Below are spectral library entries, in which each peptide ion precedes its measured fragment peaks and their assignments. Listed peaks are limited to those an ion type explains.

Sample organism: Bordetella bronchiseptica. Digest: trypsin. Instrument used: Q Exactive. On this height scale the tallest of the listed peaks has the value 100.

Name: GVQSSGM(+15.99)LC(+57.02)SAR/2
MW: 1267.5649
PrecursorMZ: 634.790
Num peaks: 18
101.072 62 immonium Q
129.103 100 a2
157.097 33 b2
175.119 32 y1
198.089 9 int QS-H2O
216.098 13 int QS
246.157 10 y2
285.156 16 b3
333.188 16 y3
493.220 17 y4
606.305 17 y5
746.358 24 y7-CH4SO
810.363 10 y7
833.394 18 y8-CH4SO
897.389 14 y8
920.428 46 y9-CH4SO
984.428 27 y9
1048.488 8 y10-CH4SO
Estimated probability: 99%